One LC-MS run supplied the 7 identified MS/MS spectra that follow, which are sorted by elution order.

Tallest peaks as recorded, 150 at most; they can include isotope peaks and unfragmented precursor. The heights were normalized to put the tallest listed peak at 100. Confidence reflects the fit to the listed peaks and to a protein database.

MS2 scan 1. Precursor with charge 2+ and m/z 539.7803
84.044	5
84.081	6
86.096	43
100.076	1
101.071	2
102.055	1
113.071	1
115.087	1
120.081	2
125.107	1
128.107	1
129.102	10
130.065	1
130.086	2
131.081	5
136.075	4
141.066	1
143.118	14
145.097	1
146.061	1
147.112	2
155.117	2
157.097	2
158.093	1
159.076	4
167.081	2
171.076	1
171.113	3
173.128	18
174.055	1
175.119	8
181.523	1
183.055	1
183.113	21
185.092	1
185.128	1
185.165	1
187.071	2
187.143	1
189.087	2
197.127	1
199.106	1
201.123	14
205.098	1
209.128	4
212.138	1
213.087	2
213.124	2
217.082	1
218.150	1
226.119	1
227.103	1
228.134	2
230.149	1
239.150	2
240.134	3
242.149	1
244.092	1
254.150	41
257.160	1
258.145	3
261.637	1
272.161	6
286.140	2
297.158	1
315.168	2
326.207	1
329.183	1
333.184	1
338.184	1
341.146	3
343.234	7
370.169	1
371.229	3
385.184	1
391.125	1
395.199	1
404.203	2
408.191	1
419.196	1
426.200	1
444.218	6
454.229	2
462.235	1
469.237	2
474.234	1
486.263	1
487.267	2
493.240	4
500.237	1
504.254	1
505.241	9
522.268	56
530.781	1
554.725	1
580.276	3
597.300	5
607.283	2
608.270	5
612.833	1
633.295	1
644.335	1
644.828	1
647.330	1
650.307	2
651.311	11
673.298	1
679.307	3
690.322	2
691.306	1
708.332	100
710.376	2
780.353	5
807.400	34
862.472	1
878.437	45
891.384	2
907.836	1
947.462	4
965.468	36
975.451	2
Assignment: ISAVGEPSYR (99%)
Explained intensity: 81%
Neutral mass: 1077.546 Da
Ions assigned:
84.044  Imm-E-H2O
86.096  Imm-L/I
102.055  Imm-E
129.102  int. VG-CO
131.081  int. SA-CO
136.075  Imm-Y
141.066  int. SA-H2O
143.118  int. AV-CO
157.097  int. VG
158.093  y1-NH3
159.076  int. SA
167.081  int. PS-H2O
171.113  int. AV
173.128  a2
175.119  y1
183.113  b2-H2O
185.092  int. PS
187.071  int. GE
199.106  int. EP-CO
201.123  b2
227.103  int. EP
228.134  int. AVG
240.134  int. SAV-H2O
254.150  b3-H2O
258.145  int. SAV
272.161  b3
286.140  int. VGE
315.168  int. SAVG
338.184  y2
343.234  a4
371.229  b4
395.199  y7-H2O++
404.203  y7++
408.191  y3-NH3
474.234  y9-H2O++
504.254  y4-H2O
505.241  y4-NH3
522.268  y4
530.781  precursor-H2O++
633.295  y5-H2O
651.311  y5
690.322  y6-H2O
691.306  y6-NH3
708.332  y6
807.400  y7
878.437  y8
947.462  y9-H2O
965.468  y9

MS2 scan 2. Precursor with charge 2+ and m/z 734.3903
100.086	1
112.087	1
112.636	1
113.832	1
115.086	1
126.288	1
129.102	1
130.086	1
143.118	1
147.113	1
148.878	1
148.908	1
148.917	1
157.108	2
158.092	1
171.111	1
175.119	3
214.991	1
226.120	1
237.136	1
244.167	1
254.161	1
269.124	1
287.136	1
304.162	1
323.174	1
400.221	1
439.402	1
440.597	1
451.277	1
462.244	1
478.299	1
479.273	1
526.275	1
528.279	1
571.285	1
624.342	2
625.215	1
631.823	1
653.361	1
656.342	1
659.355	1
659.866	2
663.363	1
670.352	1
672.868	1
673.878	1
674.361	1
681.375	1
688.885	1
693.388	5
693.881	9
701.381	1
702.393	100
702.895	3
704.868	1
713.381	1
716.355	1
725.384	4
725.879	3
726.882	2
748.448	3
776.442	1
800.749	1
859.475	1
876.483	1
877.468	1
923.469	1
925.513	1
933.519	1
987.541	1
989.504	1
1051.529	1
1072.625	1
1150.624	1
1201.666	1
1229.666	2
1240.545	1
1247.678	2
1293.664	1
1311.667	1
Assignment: RPPQPSIM(+15.99)QIER (90%)
Explained intensity: 79%
Neutral mass: 1466.766 Da
Ions assigned:
112.087  Imm-R-NH3
157.108  y1-H2O
158.092  y1-NH3
175.119  y1
237.136  b2-NH3
254.161  b2
287.136  y2-NH3
304.162  y2
323.174  b6-H2O++
400.221  y3-NH3
451.277  a4
462.244  b8++
479.273  b4
526.275  b9++
528.279  y4-NH3
624.342  y11-CH4SO++
656.342  y11++
663.363  b6
702.393  precursor-CH4SO++
702.895  precursor-CH4SO++ isotope
725.384  precursor-H2O++
748.448  a7
776.442  b7
859.475  b8-CH4SO
923.469  b8
925.513  y8-CH4SO
987.541  b9-CH4SO
989.504  y8
1051.529  b9
1150.624  y10-CH4SO
1229.666  b11-CH4SO
1247.678  y11-CH4SO
1293.664  b11
1311.667  y11

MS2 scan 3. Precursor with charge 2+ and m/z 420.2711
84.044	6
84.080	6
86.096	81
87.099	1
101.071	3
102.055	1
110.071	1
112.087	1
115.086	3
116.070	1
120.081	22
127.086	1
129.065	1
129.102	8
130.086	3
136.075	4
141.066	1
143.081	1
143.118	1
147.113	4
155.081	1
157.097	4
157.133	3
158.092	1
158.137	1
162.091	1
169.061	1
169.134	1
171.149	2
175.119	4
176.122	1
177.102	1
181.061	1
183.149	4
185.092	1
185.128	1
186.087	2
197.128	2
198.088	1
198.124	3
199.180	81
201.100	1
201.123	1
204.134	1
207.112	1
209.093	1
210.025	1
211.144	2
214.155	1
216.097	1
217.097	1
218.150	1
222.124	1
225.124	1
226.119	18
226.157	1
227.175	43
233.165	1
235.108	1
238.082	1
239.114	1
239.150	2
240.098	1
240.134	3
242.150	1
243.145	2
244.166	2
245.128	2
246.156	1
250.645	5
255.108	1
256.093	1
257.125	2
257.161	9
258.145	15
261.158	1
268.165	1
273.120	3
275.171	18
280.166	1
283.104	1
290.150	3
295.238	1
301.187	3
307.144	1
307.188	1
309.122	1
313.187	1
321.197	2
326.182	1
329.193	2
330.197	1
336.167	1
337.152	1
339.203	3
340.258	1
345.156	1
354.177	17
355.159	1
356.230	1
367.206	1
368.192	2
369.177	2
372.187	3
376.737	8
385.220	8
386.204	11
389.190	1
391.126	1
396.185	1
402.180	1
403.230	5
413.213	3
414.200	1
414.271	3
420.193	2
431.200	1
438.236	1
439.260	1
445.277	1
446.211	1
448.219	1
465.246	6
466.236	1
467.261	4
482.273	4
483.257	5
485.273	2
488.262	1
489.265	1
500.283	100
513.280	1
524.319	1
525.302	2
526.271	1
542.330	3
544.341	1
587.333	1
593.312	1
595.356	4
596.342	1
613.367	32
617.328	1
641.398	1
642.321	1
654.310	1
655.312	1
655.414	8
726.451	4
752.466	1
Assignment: LLIPQQK (99%)
Explained intensity: 73%
Neutral mass: 838.528 Da
Ions assigned:
84.044  Imm-Q-NH3
84.080  Imm-K-NH3
86.096  Imm-L/I
87.099  Imm-L/I isotope
101.071  Imm-Q
129.102  y1-H2O
130.086  y1-NH3
147.113  y1
183.149  int. IP-CO
198.124  int. PQ-CO
199.180  a2
211.144  int. IP
226.119  int. PQ
227.175  b2
250.645  y4++
257.125  int. QQ
257.161  y2-H2O
258.145  y2-NH3
275.171  y2
307.188  y5++
339.203  int. IPQ
340.258  b3
354.177  int. PQQ
385.220  y3-H2O
386.204  y3-NH3
403.230  y3
467.261  int. IPQQ
482.273  y4-H2O
483.257  y4-NH3
500.283  y4
596.342  y5-NH3
613.367  y5
726.451  y6

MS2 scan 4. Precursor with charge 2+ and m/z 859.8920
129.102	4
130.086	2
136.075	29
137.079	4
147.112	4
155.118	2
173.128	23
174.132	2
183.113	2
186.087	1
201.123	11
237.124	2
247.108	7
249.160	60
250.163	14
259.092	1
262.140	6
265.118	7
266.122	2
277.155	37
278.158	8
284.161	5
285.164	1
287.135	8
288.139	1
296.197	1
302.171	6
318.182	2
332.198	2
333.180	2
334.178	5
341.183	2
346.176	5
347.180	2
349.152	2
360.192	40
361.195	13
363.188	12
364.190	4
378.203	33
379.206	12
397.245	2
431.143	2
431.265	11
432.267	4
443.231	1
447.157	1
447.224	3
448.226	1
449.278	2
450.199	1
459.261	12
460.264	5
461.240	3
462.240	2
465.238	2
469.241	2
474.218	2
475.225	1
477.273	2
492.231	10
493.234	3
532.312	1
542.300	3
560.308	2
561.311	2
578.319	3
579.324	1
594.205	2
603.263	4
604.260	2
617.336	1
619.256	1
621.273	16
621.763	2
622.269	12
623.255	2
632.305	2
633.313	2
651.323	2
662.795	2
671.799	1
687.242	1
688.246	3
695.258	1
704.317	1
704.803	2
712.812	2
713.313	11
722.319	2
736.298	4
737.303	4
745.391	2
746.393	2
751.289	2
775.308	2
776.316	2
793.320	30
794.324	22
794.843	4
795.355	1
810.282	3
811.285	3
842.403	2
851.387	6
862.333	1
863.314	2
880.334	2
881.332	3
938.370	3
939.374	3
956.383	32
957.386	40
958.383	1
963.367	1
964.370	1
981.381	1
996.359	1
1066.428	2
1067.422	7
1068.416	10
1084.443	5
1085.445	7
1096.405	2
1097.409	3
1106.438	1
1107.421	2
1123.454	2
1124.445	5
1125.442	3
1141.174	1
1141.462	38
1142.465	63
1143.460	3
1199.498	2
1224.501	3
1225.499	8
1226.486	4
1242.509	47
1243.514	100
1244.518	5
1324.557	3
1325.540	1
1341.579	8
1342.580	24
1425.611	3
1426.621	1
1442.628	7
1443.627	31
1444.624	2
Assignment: LYTVTGQYGDEETDK (99%)
Explained intensity: 60%
Neutral mass: 1717.769 Da
Ions assigned:
129.102  y1-H2O
130.086  y1-NH3
136.075  Imm-Y
137.079  Imm-Y isotope
147.112  y1
173.128  int. TV-CO
174.132  int. TV-CO isotope
183.113  int. TV-H2O
186.087  int. GQ
201.123  int. TV
237.124  int. YT-CO
247.108  int. YT-H2O
249.160  a2
250.163  a2 isotope
259.092  int. EE
262.140  y2
265.118  int. YT
266.122  int. YT isotope
277.155  b2
278.158  b2 isotope
284.161  int. TVT-H2O
285.164  int. TVT-H2O isotope
287.135  int. TGQ
288.139  int. TGQ isotope
302.171  int. TVT
346.176  int. YTV-H2O
347.180  int. YTV-H2O isotope
349.152  int. GQY
360.192  b3-H2O
361.195  b3-H2O isotope
363.188  y3
364.190  int. YTV
378.203  b3
379.206  b3 isotope
431.143  int. GDEE
449.278  a4
450.199  int. TGQY
459.261  b4-H2O
460.264  b4-H2O isotope
465.238  int. YTVT
474.218  y4-H2O
475.225  y4-H2O isotope
477.273  b4
492.231  y4
493.234  y4 isotope
560.308  b5-H2O
578.319  b5
579.324  b5 isotope
603.263  y5-H2O
617.336  b6-H2O
621.273  y5
621.763  y11++
712.812  y13-H2O++
736.298  y6
745.391  b7-H2O
775.308  y7-H2O
776.316  y7-H2O isotope
793.320  y7
794.324  y7 isotope
794.843  y14-NH3++
938.370  y8-H2O
939.374  y8-H2O isotope
956.383  y8
1066.428  y9-H2O
1067.422  y9-NH3
1084.443  y9
1123.454  y10-H2O
1124.445  y10-NH3
1125.442  y10-NH3 isotope
1141.462  y10
1224.501  y11-H2O
1242.509  y11
1324.557  y12-NH3
1341.579  y12
1425.611  y13-NH3
1426.621  y13-NH3 isotope
1442.628  y13

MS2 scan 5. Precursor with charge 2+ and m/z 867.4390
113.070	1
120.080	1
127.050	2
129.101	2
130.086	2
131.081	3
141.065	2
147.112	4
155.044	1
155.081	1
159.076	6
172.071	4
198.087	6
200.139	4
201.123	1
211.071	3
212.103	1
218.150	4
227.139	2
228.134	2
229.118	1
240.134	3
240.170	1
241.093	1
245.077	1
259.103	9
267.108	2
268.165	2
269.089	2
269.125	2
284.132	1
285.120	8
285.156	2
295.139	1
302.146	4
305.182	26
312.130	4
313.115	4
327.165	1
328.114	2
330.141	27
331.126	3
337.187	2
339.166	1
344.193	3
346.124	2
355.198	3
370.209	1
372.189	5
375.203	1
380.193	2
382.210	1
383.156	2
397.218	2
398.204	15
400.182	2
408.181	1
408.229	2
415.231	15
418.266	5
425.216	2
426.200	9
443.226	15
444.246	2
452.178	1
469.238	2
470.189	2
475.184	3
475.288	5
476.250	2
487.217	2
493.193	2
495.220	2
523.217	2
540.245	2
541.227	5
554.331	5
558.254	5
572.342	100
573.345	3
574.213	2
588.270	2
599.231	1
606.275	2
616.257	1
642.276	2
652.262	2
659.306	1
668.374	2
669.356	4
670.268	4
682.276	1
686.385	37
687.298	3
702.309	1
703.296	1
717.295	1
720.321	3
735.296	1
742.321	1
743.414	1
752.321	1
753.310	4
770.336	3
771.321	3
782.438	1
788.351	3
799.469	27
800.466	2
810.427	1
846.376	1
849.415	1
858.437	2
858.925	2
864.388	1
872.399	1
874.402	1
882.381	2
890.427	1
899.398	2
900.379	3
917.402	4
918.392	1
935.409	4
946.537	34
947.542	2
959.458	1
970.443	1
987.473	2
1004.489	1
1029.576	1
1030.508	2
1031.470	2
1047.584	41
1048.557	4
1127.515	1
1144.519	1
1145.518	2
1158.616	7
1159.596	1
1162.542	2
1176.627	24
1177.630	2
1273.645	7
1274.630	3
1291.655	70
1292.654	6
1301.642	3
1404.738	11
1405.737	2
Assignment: ASGNIDETFLNPGISAK (99%)
Explained intensity: 82%
Neutral mass: 1732.863 Da
Ions assigned:
120.080  Imm-F
129.101  y1-H2O
130.086  y1-NH3
131.081  a2
141.065  b2-H2O
147.112  y1
155.081  int. PG
159.076  b2
172.071  int. GN
198.087  b3-H2O
200.139  y2-H2O
201.123  y2-NH3
212.103  int. NP
218.150  y2
228.134  int. NI
229.118  int. ID
241.093  int. SGN-H2O
245.077  int. DE
259.103  int. SGN
268.165  int. PGI
269.125  int. NPG
285.156  int. GNI
302.146  a4
305.182  y3
312.130  b4-H2O
313.115  b4-NH3
328.114  int. DET-H2O
330.141  b4
346.124  int. DET
355.198  int. PGIS
372.189  int. SGNI
375.203  int. FLN
382.210  int. LNPG
400.182  int. GNID
415.231  a5
418.266  y4
425.216  b5-H2O
426.200  b5-NH3
443.226  b5
475.288  y5
476.250  int. TFLN
493.193  int. DETF
540.245  b6-H2O
541.227  b6-NH3
554.331  y6-H2O
558.254  b6
572.342  y6
573.345  y6 isotope
668.374  y7-H2O
669.356  y7-NH3
670.268  b7-NH3
686.385  y7
687.298  b7
770.336  b8-H2O
771.321  b8-NH3
782.438  y8-NH3
788.351  b8
799.469  y8
800.466  y8 isotope
858.437  precursor-H2O++
858.925  precursor-NH3++
917.402  b9-H2O
918.392  b9-NH3
935.409  b9
946.537  y9
947.542  y9 isotope
1029.576  y10-H2O
1031.470  b10-NH3
1047.584  y10
1144.519  b11-H2O
1145.518  b11-NH3
1158.616  y11-H2O
1159.596  y11-NH3
1162.542  b11
1176.627  y11
1177.630  y11 isotope
1273.645  y12-H2O
1274.630  y12-NH3
1291.655  y12
1292.654  y12 isotope
1404.738  y13
1405.737  y13 isotope

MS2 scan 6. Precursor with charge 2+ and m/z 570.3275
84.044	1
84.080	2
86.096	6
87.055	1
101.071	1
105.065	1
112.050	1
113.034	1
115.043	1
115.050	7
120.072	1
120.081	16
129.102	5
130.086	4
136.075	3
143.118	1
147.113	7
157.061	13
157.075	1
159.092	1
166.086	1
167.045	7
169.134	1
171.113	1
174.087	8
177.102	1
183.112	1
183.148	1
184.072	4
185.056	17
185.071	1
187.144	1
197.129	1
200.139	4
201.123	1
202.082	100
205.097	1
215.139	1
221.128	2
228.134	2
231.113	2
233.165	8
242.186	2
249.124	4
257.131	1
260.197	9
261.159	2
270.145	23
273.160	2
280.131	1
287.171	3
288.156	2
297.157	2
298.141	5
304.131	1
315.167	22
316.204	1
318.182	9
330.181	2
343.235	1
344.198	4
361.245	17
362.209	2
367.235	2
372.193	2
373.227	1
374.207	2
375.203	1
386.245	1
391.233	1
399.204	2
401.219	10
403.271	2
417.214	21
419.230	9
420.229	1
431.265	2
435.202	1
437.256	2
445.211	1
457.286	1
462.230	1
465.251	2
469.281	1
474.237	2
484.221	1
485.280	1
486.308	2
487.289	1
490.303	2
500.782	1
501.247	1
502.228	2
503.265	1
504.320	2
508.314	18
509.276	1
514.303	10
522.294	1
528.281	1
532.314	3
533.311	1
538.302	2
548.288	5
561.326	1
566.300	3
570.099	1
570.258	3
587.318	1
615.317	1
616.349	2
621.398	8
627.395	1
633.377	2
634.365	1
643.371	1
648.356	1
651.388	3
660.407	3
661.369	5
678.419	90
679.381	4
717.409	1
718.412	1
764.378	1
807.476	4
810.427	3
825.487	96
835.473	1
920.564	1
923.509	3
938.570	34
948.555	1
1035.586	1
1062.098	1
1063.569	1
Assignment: SNLFGLFTLK (99%)
Explained intensity: 74%
Neutral mass: 1138.640 Da
Ions assigned:
84.080  Imm-K-NH3
86.096  Imm-L/I
87.055  Imm-N
120.081  Imm-F
129.102  y1-H2O
130.086  y1-NH3
143.118  int. GL-CO
147.113  y1
171.113  int. GL
174.087  a2
177.102  int. FG-CO
184.072  b2-H2O
185.056  b2-NH3
187.144  int. TL-CO
197.129  int. TL-H2O
200.139  int. NL-CO
202.082  b2
205.097  int. FG
215.139  int. TL
221.128  int. FT-CO
228.134  int. NL
231.113  int. FT-H2O
233.165  int. LF-CO
242.186  y2-H2O
249.124  int. FT
260.197  y2
261.159  int. LF
287.171  a3
297.157  b3-H2O
298.141  b3-NH3
315.167  b3
318.182  int. LFG
343.235  y3-H2O
344.198  int. LFT-H2O
361.245  y3
362.209  int. LFT
375.203  int. NLF
419.230  int. GLFT
431.265  int. LFGL
445.211  b4-NH3
462.230  b4
465.251  int. FGLF
490.303  y4-H2O
501.247  b5-H2O
502.228  b5-NH3
508.314  y4
561.326  precursor-H2O++
615.317  b6-NH3
621.398  y5
660.407  y6-H2O
678.419  y6
807.476  y7-H2O
825.487  y7
920.564  y8-H2O
938.570  y8
1035.586  y9-NH3

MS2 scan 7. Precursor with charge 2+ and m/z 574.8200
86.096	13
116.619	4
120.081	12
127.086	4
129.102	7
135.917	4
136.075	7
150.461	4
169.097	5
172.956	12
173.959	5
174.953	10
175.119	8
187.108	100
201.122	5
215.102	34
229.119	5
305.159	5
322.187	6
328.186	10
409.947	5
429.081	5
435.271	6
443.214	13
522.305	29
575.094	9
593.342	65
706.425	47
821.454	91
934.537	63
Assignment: DVLDIASIFR (99%)
Explained intensity: 87%
Neutral mass: 1147.625 Da
Ions assigned:
86.096  Imm-L/I
120.081  Imm-F
175.119  y1
187.108  a2
201.122  int. SI
215.102  b2
229.119  int. LD
305.159  y2-NH3
322.187  y2
328.186  b3
435.271  y3
443.214  b4
522.305  y4
593.342  y5
706.425  y6
821.454  y7
934.537  y8

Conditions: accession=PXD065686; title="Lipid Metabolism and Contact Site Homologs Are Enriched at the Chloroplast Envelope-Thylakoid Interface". The sample was obtained from Lathyrus oleraceus. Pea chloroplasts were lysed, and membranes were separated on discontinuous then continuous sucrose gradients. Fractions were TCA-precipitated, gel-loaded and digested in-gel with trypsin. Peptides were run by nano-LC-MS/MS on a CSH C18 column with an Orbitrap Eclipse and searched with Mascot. Sample details: material: chloroplast membrane fraction; extract: sucrose gradient membrane fraction, in-gel tryptic digest. The proteins had been digested by trypsin. Measurements were performed with Orbitrap Eclipse as the instrument.